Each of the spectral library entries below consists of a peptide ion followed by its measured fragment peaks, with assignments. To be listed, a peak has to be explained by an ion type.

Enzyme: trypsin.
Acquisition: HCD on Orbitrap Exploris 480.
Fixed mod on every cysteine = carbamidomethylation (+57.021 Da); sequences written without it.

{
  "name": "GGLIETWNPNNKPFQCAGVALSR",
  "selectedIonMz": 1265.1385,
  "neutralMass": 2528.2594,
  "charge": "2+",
  "x": [175.1189,228.1342,262.1510,313.2223,341.2200,375.2347,446.2724,454.2420,470.2621,553.2979,571.3092,602.3623,673.3994,729.3956,739.3781,757.3879,821.4144,829.9266,833.4291,843.4382,853.4205,854.4095,871.4300,878.4410,886.9462,961.4835,979.9871,1030.5135,1095.0377,1108.5492,1151.5649,1179.5431,1196.5686,1205.6107,1256.1384,1256.6304,1307.6449,1324.6652,1333.7096,1447.7418,1561.7847,1641.8221,1658.8483,1772.8988,1958.9594,2060.0073],
  "intensity": [966,888,834,372,559,679,1548,1281,567,571,893,921,780,485,1292,961,349,1753,1190,338,936,938,1577,380,1717,750,1521,2633,1452,458,894,346,487,9999,2148,8352,550,1165,1519,812,557,891,8088,2382,579,361],
  "ion": ["y1","b3","y2","a4","b4","y3","y4","int(PNNK)","b5","b6-18","b6","y6","y7","a7","b7-18","b7","y15-17(2+)","y15(2+)","y8","a8","b8-18","b8-17","b8","y16-17(2+)","y16(2+)","y9","y17(2+)","y18(2+)","y19(2+)","y10","y20(2+)","b11-17","b11","y11","prec-18(2+)","prec-17(2+)","b12-17","b12","y12","y13","y14","y15-17","y15","y16","y17","y18"]
}
Estimated confidence: very high

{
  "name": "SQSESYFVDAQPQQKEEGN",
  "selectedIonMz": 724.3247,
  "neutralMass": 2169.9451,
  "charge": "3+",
  "x": [101.0712,102.0552,120.0811,133.0610,136.0760,159.0768,173.0560,187.0716,189.0875,190.0826,199.0714,200.1031,215.1031,216.0981,217.0812,226.1191,283.1438,311.1392,315.1304,362.1747,456.7076,465.2202,525.2368,559.2411,576.2670,682.2690,704.3204,740.3586,811.3331,829.3387,912.4094,929.4339,1043.4342],
  "intensity": [2807,1503,6185,2366,2578,1252,1510,1701,939,1635,813,1443,1399,3035,1280,1252,1023,2800,1146,1709,1006,4914,1047,810,1219,1151,1210,1227,1081,1539,1872,9999,1012],
  "ion": ["Q immonium","E immonium","F immonium","y1","Y immonium","int(DA-28)","y2-17","int(DA)","int(SE-28)","y2","b2-17","int(AQ)","int(VD)","b2","int(SE)","int(QP)","int(YF-28)","int(YF)","int(DAQ)","int(FVD)","y8-17(2+)","y8(2+)","int(YFVD)","y5-17","y5","b6","y6","int(PQQKEE)","b7-18","b7","y8-17","y8","b9"]
}
Estimated confidence: very high